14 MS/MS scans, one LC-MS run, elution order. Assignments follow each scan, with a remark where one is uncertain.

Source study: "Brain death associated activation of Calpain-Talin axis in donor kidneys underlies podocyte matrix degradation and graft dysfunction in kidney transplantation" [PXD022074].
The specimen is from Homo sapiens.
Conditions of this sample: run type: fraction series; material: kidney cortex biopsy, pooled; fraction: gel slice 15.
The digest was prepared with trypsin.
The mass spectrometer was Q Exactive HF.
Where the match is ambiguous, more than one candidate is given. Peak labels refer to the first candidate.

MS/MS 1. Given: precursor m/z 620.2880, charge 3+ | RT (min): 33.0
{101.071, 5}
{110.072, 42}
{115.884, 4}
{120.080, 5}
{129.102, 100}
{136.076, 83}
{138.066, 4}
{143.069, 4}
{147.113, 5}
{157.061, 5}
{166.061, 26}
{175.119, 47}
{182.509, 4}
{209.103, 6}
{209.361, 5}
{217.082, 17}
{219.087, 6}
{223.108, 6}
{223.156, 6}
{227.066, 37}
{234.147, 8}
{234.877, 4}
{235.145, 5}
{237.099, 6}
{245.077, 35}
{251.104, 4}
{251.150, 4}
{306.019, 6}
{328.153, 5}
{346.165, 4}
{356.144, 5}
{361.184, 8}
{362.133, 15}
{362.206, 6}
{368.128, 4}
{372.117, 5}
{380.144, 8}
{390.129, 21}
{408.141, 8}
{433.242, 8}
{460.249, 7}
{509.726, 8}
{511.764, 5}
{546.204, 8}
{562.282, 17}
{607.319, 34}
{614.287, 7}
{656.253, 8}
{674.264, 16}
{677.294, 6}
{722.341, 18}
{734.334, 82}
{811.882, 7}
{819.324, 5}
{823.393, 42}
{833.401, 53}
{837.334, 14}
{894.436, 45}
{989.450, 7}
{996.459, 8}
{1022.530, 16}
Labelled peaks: 136.076: immonium Y, 734.334: y13-H2O++, 175.119: y1, 894.436: y8, 110.072: immonium H, 823.393: y7, 607.319: y5, 166.061: b1, 722.341: y6, 217.082: TD internal, 1022.530: y9, 674.264: b6, 837.334: b7, 656.253: b6-H2O, 546.204: b5, 509.726: b9-H2O++, 361.184: y3, 811.882: y14++, 460.249: y4, 614.287: precursor-H2O+++, 209.103: a2, 237.099: b2, 219.087: b2-H2O, 511.764: y9++, 356.144: b3-H2O, 101.071: immonium Q, 120.080: immonium F, 819.324: b7-H2O, 346.165: a3, 138.066: a1
Assignment: [Formyl]-HAHGDQYKATDFVADR (fairly confident, 85%)
Error: +1.5 ppm

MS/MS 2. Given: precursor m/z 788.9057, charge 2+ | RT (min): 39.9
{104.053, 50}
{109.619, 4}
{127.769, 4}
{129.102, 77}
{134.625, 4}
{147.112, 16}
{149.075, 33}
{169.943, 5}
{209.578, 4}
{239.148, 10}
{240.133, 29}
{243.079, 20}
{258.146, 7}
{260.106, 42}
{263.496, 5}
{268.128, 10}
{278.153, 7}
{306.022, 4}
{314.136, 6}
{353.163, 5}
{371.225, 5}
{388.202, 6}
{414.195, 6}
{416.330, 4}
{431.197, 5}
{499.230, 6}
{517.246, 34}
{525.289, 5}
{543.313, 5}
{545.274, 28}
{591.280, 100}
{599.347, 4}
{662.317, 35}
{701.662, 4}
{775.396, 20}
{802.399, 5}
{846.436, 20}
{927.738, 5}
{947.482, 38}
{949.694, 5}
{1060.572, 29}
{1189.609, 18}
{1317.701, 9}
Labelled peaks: 591.280: y5, 129.102: y1-H2O, 104.053: immonium M, 260.106: b2, 947.482: y9, 662.317: y6, 517.246: b4, 1060.572: y10, 240.133: KE-H2O internal, 846.436: y8, 243.079: b2-NH3, 775.396: y7, 1189.609: y11, 147.112: y1, 1317.701: y12, 278.153: y2, 258.146: KE internal, 499.230: b4-H2O, 388.202: b3, 314.136: PS[Formyl]T internal, 371.225: KEI internal, 802.399: b7
Assignment: MQKEITALAPS[Formyl]TMK (leaning, 65%) or MQKEITALAPST[Formyl]MK (doubtful, 25%)
The doubt is over which residue is modified.

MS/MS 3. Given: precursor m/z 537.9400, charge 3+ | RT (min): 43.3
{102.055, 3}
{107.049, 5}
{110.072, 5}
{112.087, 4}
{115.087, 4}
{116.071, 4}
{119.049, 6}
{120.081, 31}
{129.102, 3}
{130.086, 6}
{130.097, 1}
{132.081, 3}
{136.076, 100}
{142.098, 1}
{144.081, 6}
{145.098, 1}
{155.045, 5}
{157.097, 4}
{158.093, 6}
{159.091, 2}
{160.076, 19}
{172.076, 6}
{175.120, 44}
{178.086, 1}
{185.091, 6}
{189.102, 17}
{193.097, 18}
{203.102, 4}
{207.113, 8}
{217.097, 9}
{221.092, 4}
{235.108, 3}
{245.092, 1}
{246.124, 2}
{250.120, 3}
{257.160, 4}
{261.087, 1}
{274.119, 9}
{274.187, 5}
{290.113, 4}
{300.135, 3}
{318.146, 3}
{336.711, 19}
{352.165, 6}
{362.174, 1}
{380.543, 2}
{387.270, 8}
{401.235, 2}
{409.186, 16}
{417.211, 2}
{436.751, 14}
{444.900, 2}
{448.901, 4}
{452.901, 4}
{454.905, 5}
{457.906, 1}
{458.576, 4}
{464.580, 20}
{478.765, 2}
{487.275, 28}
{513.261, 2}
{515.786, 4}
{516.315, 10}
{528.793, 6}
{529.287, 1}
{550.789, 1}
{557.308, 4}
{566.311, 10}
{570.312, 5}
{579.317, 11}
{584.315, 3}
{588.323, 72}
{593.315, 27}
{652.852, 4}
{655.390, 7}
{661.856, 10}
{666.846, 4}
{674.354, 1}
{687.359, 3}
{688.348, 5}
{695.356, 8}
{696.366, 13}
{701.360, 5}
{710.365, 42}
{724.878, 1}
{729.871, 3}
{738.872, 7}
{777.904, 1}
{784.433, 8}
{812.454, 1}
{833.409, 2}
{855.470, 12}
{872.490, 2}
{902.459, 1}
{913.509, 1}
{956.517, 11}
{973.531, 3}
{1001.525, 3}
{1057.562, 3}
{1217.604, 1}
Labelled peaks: nothing assigned
Assignment: not identified

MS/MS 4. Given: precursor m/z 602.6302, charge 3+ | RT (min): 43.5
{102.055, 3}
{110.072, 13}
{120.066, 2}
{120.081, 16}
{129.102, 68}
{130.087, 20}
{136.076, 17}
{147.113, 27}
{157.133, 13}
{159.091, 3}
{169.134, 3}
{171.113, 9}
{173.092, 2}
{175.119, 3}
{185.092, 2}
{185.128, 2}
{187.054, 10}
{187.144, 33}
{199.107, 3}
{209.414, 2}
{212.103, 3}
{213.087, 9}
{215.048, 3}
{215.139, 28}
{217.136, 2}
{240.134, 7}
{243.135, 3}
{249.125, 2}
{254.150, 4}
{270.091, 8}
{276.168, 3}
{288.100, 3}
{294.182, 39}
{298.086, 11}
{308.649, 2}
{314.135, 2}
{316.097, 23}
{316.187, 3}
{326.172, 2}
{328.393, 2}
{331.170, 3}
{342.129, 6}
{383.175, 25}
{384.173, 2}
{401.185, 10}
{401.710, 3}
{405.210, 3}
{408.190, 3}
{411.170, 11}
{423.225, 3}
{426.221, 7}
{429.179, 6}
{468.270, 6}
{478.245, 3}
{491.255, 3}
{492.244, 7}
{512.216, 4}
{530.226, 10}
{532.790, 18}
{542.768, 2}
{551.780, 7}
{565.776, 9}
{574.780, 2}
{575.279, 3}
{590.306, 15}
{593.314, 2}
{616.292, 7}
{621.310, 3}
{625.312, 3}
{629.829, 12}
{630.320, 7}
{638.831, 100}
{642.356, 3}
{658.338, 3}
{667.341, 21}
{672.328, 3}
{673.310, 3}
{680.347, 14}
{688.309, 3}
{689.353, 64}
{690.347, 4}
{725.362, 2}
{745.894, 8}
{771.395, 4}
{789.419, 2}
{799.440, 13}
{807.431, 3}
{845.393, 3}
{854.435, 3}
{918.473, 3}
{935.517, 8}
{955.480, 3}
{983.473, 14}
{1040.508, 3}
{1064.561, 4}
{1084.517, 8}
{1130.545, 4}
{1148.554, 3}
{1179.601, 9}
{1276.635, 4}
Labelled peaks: 638.831: y10++, 129.102: y1-H2O, 689.353: y11++, 294.182: y2, 187.144: TI-CO internal, 215.139: TI internal, 147.113: y1, 316.097: b3, 130.087: y1-NH3, 532.790: y8++, 120.081: immonium F, 590.306: y9++, 680.347: y11-H2O++, 629.829: y10-H2O++, 411.170: b4-H2O, 298.086: b3-H2O, 530.226: b5, 401.185: a4, 187.054: a2, 213.087: PD internal, 1179.601: y9, 171.113: TP-CO internal, 935.517: y7, 745.894: y12++, 630.320: y10-NH3++, 342.129: PDE internal, 429.179: b4, 468.270: y7++, 512.216: b5-H2O, 1064.561: y8, 1276.635: y10, 405.210: y3-H2O, 288.100: a3, 316.187: TIT internal, 807.431: y6, 199.107: TP internal, 276.168: y2-H2O, 102.055: immonium E, 215.048: b2, 423.225: y3, 326.172: y5++, 185.092: PD-CO internal, 789.419: y6-H2O, 314.135: TPD internal, 173.092: AT internal
Assignment: C[Pyro-carbamidomethyl]ATITPDEKRVEEFK (leaning, 75%)

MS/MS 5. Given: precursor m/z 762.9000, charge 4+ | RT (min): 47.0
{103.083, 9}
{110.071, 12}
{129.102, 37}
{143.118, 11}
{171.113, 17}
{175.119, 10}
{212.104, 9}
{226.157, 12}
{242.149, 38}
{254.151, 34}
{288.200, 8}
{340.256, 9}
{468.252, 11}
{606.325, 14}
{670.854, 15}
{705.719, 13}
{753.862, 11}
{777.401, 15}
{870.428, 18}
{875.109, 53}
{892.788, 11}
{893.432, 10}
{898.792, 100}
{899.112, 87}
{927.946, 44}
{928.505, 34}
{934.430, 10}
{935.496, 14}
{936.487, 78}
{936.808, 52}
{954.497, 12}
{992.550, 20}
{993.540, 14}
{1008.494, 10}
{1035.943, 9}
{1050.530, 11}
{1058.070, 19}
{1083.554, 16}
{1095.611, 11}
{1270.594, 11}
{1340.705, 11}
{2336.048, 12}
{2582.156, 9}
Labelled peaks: 898.792: y24+++, 936.487: y25+++, 875.109: y23+++, 927.946: y16++, 242.149: b3, 870.428: y15++, 171.113: GL internal, 1083.554: y9, 777.401: y13++, 670.854: y11++, 606.325: y10++, 954.497: y8, 110.071: immonium H, 1095.611: b11, 1340.705: y11, 143.118: GL-CO internal, 175.119: y1
Assignment: AGLLAGDRLVEVN[Deamidated]GENVEKETHQQVVSR (fairly confident, 85%)
Error: +2.4 ppm

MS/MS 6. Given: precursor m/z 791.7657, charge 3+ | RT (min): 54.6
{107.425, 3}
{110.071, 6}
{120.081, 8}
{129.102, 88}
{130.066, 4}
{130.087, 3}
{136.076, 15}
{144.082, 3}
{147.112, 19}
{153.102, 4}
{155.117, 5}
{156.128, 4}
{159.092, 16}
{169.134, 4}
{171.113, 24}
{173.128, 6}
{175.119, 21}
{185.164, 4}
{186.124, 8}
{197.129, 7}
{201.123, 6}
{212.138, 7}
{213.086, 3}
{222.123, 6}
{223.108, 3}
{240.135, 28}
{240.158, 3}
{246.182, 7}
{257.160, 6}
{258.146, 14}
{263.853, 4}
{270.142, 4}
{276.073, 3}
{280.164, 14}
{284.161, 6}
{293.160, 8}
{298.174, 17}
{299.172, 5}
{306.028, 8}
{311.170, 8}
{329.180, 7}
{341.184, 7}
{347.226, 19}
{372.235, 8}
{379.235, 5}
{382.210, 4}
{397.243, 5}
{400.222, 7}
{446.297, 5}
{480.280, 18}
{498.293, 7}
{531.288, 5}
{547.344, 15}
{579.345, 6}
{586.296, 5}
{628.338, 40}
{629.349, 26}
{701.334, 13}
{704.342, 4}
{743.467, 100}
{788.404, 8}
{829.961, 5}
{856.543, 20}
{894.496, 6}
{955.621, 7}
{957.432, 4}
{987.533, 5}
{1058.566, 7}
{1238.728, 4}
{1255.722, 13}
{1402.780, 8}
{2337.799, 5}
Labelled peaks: 743.467: y7, 129.102: y1-H2O, 240.135: b2-H2O, 856.543: y8, 347.226: y3, 147.112: y1, 298.174: PVT internal, 159.092: immonium W, 547.344: y5, 280.164: PVT-H2O internal, 258.146: b2, 1255.722: y12, 701.334: b13-NH3++, 120.081: immonium F, 311.170: b3-H2O, 1402.780: y13, 186.124: GK internal, 372.235: y7++, 329.180: b3, 1058.566: y20++, 498.293: PVTVT internal, 197.129: PV internal, 955.621: y9, 400.222: b4, 246.182: y2, 894.496: y17++, 173.128: VT-CO internal, 201.123: VT internal, 257.160: AGK internal, 446.297: y4, 397.243: PVTV internal, 987.533: y18++, 586.296: b5, 829.961: y16++, 169.134: PV-CO internal, 382.210: b4-H2O, 130.087: y1-NH3
Assignment: [Acetyl]-SKAAWEAGKFGNEVIPVTVTVK (leaning, 65%) or SK[Acetyl]AAWEAGKFGNEVIPVTVTVK (doubtful, 25%)
The doubt is over which residue is modified.

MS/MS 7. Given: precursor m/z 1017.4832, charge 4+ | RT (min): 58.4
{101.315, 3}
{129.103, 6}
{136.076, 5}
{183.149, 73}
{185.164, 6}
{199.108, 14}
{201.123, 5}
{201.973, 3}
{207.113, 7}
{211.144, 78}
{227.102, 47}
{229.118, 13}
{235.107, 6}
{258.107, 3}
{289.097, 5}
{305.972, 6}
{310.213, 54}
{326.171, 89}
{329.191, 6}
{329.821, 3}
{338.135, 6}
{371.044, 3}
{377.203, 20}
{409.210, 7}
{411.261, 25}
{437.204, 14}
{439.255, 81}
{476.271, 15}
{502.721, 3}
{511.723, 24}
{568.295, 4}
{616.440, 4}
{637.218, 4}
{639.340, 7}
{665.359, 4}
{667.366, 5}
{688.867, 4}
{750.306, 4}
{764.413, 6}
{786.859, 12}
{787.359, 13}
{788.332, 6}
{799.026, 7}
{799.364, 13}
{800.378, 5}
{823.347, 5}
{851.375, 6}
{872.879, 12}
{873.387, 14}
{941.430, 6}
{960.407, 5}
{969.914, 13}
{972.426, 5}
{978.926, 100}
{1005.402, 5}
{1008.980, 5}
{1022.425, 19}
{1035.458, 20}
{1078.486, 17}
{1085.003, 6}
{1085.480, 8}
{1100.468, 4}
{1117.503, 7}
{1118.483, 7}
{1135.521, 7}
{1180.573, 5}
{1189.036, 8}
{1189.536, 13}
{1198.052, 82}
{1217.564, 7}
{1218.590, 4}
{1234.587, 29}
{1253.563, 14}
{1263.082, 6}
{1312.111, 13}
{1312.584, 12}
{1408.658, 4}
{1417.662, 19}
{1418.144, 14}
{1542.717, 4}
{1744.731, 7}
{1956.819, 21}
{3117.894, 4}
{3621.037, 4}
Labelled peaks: 978.926: y16++, 326.171: VEP internal, 1198.052: y20++, 439.255: PIVE internal, 211.144: PI internal, 183.149: PI-CO internal, 310.213: LVP internal, 227.102: EP internal, 1234.587: b11, 1956.819: y16, 1035.458: y17++, 377.203: y3, 1417.662: y11-H2O, 1022.425: b9, 1078.486: y8, 476.271: y4, 873.387: y14++ isotope, 199.108: EP-CO internal, 1253.563: y21-H2O++, 1189.536: y9-H2O, 969.914: y16-H2O++, 229.118: VE internal, 1312.111: y22++, 787.359: y12++ isotope, 799.364: y20+++ isotope, 872.879: y14++, 786.859: y12++, 1189.036: y20-H2O++, 1117.503: b10-H2O, 1118.483: b10-NH3, 639.340: y5, 1217.564: b11-NH3, 207.113: a2, 1744.731: y14, 1135.521: b10, 799.026: y20+++, 851.375: b7, 235.107: b2, 1085.003: y18++, 941.430: y7, 129.103: y1-H2O, 1005.402: b9-NH3, 136.076: immonium Y, 289.097: C[Carbamidomethyl]Q internal, 201.123: SI internal, 1408.658: y24-NH3++, 637.218: PDGDHD internal
Assignment: YASIC[Carbamidomethyl]QQNGLVPIVEPEVIPDGDHDLEHC[Propionamide]QYVTEK (leaning, 75%)

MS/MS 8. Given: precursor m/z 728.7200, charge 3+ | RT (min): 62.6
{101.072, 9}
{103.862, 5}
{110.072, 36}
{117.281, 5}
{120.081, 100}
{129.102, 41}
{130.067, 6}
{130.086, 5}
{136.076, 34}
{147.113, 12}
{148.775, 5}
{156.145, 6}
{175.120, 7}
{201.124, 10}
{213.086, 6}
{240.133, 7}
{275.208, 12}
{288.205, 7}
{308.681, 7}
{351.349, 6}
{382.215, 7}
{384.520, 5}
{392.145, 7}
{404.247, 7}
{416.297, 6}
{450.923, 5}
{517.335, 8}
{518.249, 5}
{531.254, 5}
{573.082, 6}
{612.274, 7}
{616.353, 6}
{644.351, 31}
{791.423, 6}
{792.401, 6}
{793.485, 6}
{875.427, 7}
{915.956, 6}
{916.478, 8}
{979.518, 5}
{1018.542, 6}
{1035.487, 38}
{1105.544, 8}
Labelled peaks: 120.081: immonium F, 129.102: y1-H2O, 1035.487: b9, 136.076: immonium Y, 644.351: b6, 147.113: y1, 275.208: y2, 101.072: immonium Q, 517.335: y4, 392.145: FED internal, 404.247: y3, 791.423: b7, 793.485: y6, 616.353: a6, 518.249: b9++, 130.086: y1-NH3
Assignment: YRGPGIFEDLQNYILEKK with an M+1 precursor (leaning, 75%) or YRGPGIFEDLQN[Deamidated]YILEKK (doubtful, 10%)
The extra dalton could be deamidation or an isotope peak.

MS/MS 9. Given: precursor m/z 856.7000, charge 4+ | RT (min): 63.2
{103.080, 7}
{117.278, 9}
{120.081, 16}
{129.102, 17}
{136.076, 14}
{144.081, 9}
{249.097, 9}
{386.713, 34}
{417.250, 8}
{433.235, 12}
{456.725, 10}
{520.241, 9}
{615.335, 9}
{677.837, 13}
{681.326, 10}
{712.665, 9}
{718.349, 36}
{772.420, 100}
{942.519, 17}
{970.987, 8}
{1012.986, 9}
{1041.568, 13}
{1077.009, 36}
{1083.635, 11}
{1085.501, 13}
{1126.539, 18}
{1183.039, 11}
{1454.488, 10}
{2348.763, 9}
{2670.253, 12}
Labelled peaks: 772.420: y7, 1077.009: b18-NH3++, 386.713: y7++, 1126.539: b19-NH3++, 129.102: y1-H2O, 942.519: y9, 136.076: immonium Y, 1085.501: b18++, 1041.568: y10, 433.235: y4, 681.326: b17+++, 249.097: b2-NH3, 1012.986: b17-NH3++, 520.241: b5-NH3
Assignment: QHLASIYEKEEDWRNAAQVLVGIPLETGQK with an M+1 precursor (tentative, 60%)

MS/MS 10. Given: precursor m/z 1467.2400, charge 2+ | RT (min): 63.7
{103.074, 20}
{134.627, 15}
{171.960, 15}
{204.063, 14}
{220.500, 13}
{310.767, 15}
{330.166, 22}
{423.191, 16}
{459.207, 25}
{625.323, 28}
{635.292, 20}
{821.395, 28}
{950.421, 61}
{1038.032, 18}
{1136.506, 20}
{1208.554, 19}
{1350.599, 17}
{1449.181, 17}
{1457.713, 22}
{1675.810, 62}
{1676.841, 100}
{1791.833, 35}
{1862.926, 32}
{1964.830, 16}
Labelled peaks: 1675.810: y17, 950.421: y9, 821.395: y8, 625.323: b6-H2O, 459.207: b4, 1457.713: precursor-NH3++, 330.166: b3, 635.292: y6, 1136.506: y11
Assignment: ELSEIAQSIVAN[Deamidated]GKGILAADESVGTMGNR with an M+2 precursor (leaning, 75%) or ELSEIAQSIVANGKGILAADESVGTMGNR with an M+3 precursor (doubtful, 10%)
The extra dalton could be deamidation or an isotope peak.

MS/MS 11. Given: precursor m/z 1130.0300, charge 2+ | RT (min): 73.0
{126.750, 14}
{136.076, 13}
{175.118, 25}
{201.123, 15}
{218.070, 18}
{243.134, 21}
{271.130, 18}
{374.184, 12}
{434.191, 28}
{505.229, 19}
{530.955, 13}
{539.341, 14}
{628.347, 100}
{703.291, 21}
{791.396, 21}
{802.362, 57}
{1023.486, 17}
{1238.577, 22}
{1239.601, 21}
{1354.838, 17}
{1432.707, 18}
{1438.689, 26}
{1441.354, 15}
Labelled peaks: 628.347: y6, 802.362: b7-NH3, 434.191: b3, 175.118: y1, 791.396: y7, 703.291: b6-NH3, 243.134: a2, 505.229: b4, 271.130: b2, 201.123: TV internal, 136.076: immonium Y
Assignment: [Acetyl]-DLYANTVLSGGSTM[Oxidation]YPGIADR (tentative, 40%)

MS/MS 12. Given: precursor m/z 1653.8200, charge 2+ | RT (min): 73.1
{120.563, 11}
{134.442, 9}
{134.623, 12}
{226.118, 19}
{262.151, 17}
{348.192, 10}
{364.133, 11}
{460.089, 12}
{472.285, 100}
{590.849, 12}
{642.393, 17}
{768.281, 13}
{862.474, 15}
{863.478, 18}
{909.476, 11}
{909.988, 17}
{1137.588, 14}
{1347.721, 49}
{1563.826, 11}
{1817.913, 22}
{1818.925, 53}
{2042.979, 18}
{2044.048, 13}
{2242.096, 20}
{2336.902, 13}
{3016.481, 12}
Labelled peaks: 472.285: y4, 1347.721: y13, 226.118: PQ internal, 863.478: y8 isotope, 262.151: y2, 642.393: y6, 862.474: y8, 1137.588: y11, 909.476: y19++, 348.192: b3
Assignment: LFSYMYSTAPTPQPGTGGTPLAGFGYGLPISR with an M+2 precursor (tentative, 50%) or LFSYMYSTAPTPQ[Deamidated]PGTGGTPLAGFGYGLPISR with an M+1 precursor (doubtful, 35%)
The extra dalton could be deamidation or an isotope peak.

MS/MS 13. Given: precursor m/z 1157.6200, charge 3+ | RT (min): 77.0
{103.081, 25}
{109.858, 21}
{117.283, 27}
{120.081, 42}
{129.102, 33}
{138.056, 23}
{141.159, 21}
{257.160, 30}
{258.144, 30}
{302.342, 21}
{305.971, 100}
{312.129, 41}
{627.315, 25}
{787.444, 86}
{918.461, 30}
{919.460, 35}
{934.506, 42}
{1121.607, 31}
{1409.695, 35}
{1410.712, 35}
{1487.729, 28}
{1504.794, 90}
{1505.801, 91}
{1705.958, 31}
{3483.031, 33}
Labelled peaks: 1505.801: y13 isotope, 1504.794: y13, 787.444: b6, 934.506: b7, 120.081: immonium F, 919.460: y7 isotope, 1409.695: b12, 129.102: y1-H2O, 258.144: y2-NH3, 918.461: y7, 257.160: y2-H2O
Assignment: QFREILFSVDSSINQSIGGVILFHETLYQK with an M+2 precursor (tentative, 55%)

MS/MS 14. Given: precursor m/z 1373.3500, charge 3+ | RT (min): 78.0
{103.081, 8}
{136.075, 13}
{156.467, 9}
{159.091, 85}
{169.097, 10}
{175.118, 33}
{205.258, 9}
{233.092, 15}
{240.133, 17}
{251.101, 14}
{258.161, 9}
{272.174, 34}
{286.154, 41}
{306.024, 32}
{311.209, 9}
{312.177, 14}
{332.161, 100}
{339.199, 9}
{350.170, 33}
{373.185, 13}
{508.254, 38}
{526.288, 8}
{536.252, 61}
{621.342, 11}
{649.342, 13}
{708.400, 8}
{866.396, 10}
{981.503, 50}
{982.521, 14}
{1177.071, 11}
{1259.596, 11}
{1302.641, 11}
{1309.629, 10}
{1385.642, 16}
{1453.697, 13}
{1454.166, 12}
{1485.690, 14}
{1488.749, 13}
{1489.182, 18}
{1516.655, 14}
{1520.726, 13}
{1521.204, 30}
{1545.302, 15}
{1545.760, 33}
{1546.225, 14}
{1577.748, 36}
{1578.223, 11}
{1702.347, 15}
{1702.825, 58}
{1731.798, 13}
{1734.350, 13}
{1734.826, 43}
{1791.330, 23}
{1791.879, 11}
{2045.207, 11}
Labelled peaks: 332.161: b3-H2O, 159.091: immonium W, 536.252: b4, 1702.825: y31-CH4SO++, 981.503: y9, 1734.826: y31++, 286.154: VW internal, 508.254: a4, 1577.748: y27++, 1545.760: y27-CH4SO++, 175.118: y1, 350.170: b3, 1521.204: y26++, 1385.642: y23++, 233.092: b2-H2O, 1485.690: y25++, 251.101: b2, 312.177: y2, 1731.798: y15, 649.342: b5, 1453.697: y25-CH4SO++, 136.075: immonium Y, 373.185: SVW internal, 1259.596: y11, 258.161: VW-CO internal
Assignment: YSVWIGGSILASLSTFQ[Deamidated]QM[Oxidation]WISKQEYDESGPSIVHR with an M+1 precursor (doubtful, 35%) or YSVWIGGSILASLSTFQQ[Deamidated]M[Oxidation]WISKQEYDESGPSIVHR with an M+1 precursor (doubtful, 35%) or YSVWIGGSILASLSTFQQM[Oxidation]WISKQ[Deamidated]EYDESGPSIVHR with an M+1 precursor (doubtful, 15%)